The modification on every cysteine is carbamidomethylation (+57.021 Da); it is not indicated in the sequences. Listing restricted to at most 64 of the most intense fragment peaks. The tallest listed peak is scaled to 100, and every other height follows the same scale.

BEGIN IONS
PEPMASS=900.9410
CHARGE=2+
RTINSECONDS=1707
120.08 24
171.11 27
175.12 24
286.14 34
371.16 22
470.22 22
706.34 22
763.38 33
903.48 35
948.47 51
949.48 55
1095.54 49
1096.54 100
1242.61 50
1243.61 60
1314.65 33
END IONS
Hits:
1. VADTTAFFSVDISQGSR: high
Elemental formula: C78H121N21O28
Calculated monoisotopic mass: 1799.8690 Da
Mass error: -0.9 ppm
Intensity explained: 65%
Bond coverage: 6 of 16
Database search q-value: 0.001
Order not shown by the fragments: V1-A2, T4-A6, S9-S16
Fragment matches: 1243.61: y11 M+1, 949.48: y9 M+1, 948.47: y9, 1242.61: y11, 1095.54: y10, 286.14: b3, 171.11: b2, 120.08: imm(F), 175.12: y1, 706.34: b7, 470.22: b5-H2O

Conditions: Experimental condition: material: biological traces on historical clothing; extract: SDS-PAGE single band, trypsin digest. Enzyme used for proteolysis: trypsin. Spectra from Orbitrap Astral.